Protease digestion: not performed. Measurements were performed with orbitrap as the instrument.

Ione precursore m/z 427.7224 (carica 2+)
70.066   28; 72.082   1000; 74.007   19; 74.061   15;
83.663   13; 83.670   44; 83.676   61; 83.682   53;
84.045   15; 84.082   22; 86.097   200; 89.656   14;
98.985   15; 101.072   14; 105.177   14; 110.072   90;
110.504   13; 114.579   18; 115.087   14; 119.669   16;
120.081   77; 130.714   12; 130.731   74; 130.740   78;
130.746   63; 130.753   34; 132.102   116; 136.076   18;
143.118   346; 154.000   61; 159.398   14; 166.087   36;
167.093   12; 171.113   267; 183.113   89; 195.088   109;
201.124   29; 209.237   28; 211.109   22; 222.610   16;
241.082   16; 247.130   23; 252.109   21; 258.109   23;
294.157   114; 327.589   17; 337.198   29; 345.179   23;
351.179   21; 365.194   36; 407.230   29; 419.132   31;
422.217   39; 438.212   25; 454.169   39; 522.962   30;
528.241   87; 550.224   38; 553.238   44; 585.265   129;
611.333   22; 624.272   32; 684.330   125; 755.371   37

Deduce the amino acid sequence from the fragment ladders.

Neutral precursor mass: 853.430 Da, from m/z 427.7224 at charge 2+.

Start at 19.018 (water plus a proton) and follow the y series from the C-terminus:
y1 132.102: +113.084 = L/I
y2 247.130: +115.028 = D
y? 528.241: +281.111 = a gap that this step does not resolve
y? 585.265: +57.024 = G
y? 684.330: +99.065 = V
y? 755.371: +71.041 = A
How far from the last y ion to MH+? 99.07 = V

From these steps alone: VAVG[281.111]DL. Each L may be isoleucine.

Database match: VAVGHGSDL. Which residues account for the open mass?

HGS weighs 281.112, for the gap of 281.111.
The peptide's calculated mass is 853.429 Da.

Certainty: 99%
Peak annotations: 72.082 = imm V; 86.097 = imm L/I; 110.072 = imm H; 132.102 = y1; 143.118 = a2; 167.093 = GH-CO internal; 171.113 = b2; 195.088 = GH internal; 247.130 = y2; 252.109 = GHG internal; 294.157 = VGH internal; 351.179 = VGHG internal; 365.194 = AVGH internal; 528.241 = y5; 585.265 = y6; 684.330 = y7; 755.371 = y8